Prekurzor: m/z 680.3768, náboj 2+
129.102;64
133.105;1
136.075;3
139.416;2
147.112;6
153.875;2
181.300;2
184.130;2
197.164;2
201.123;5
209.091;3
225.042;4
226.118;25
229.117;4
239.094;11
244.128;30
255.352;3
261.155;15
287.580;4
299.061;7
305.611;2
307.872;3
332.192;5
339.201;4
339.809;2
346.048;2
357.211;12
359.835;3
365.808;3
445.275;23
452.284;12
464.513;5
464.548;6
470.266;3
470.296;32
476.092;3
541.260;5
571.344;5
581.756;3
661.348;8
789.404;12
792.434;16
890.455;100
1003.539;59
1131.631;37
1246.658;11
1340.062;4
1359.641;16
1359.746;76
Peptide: IDKITQTDLANK
Estimated probability: 99%
Alternative assignments: none
Modifications: none | Elemental formula: C58H102N16O21 | Calculated monoisotopic mass: 1358.7405 Da | Mass error: -1.1 ppm | Intensity explained: 78% | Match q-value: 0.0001 | Protein: Protein TIC 214 (TIC214, P56785) | Residues: 1382-1393 | Organism: Arabidopsis thaliana | Order not shown by the fragments: T7-D8
Fragment ions:
* 147.112 = y1
* 261.155 = y2
* 332.192 = y3
* 445.275 = y4
* 661.348 = y6
* 789.404 = y7
* 890.455 = y8
* 1003.539 = y9
* 1131.631 = y10
* 1246.658 = y11
* 229.117 = b2
* 357.211 = b3
* 470.296 = b4
* 571.344 = b5
* 129.102 = y1-H2O
* 244.128 = y2-NH3
* 339.201 = b3-H2O
* 452.284 = b4-H2O
* 201.123 = a2
* 1359.746 = prec

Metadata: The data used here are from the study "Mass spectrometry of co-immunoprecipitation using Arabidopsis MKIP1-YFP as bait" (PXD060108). This sample is of Arabidopsis thaliana origin. The sample: strain: Col-0; extract: anti-YFP co-immunoprecipitate. Digested with trypsin. Measurements were performed with Q Exactive as the instrument. These are deconvoluted peaks, so an ion of higher charge, the precursor included, can appear at its 1+ m/z.